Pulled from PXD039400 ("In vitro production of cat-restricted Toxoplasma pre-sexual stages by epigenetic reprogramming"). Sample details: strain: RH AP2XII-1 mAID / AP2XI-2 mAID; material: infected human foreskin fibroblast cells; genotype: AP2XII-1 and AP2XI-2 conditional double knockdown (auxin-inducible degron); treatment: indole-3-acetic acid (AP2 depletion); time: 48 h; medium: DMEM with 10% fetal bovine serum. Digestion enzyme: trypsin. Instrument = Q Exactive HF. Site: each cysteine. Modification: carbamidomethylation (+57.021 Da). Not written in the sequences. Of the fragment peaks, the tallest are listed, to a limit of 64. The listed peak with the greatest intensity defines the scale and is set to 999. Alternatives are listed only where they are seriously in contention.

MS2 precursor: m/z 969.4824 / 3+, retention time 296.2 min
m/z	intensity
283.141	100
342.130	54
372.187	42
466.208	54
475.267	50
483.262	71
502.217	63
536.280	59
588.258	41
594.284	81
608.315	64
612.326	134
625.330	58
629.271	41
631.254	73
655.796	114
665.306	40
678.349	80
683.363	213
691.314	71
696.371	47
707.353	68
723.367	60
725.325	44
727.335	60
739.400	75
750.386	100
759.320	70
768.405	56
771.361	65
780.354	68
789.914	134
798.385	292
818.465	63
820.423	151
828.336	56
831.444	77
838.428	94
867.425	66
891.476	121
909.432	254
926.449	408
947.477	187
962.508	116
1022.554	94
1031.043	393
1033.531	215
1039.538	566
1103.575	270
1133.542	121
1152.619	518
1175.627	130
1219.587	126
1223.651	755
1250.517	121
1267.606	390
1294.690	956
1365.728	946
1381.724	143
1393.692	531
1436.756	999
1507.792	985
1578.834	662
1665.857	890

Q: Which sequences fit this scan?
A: AAEETEQSPANLSAAAAAALLQDAHAAWK 0.99

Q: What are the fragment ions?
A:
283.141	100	int(PAN)
342.130	54	unassigned
372.187	42	unassigned
466.208	54	unassigned
475.267	50	y4
483.262	71	unassigned
502.217	63	b5
536.280	59	unassigned
588.258	41	unassigned
594.284	81	unassigned
608.315	64	unassigned
612.326	134	y5
625.330	58	unassigned
629.271	41	unassigned
631.254	73	b6
655.796	114	unassigned
665.306	40	unassigned
678.349	80	unassigned
683.363	213	y6
691.314	71	unassigned
696.371	47	unassigned
707.353	68	unassigned
723.367	60	unassigned
725.325	44	unassigned
727.335	60	unassigned
739.400	75	unassigned
750.386	100	unassigned
759.320	70	b7
768.405	56	unassigned
771.361	65	unassigned
780.354	68	unassigned
789.914	134	y16(2+)
798.385	292	y7
818.465	63	unassigned
820.423	151	unassigned
828.336	56	b8-H2O
831.444	77	unassigned
838.428	94	unassigned
867.425	66	unassigned
891.476	121	unassigned
909.432	254	y8-NH3
926.449	408	y8
947.477	187	unassigned
962.508	116	unassigned
1022.554	94	y21-NH3(2+)
1031.043	393	y21(2+)
1033.531	215	unassigned
1039.538	566	y9
1103.575	270	unassigned
1133.542	121	unassigned
1152.619	518	y10
1175.627	130	unassigned
1219.587	126	unassigned
1223.651	755	y11
1250.517	121	unassigned
1267.606	390	unassigned
1294.690	956	y12
1365.728	946	y13
1381.724	143	unassigned
1393.692	531	unassigned
1436.756	999	y14
1507.792	985	y15
1578.834	662	y16
1665.857	890	y17

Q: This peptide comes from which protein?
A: Pumilio-family RNA binding repeat-containing protein (TGVEG_260600, V4Z9X6, Toxoplasma gondii), residues 376 to 404; the same sequence is also encoded elsewhere (other genes: 1).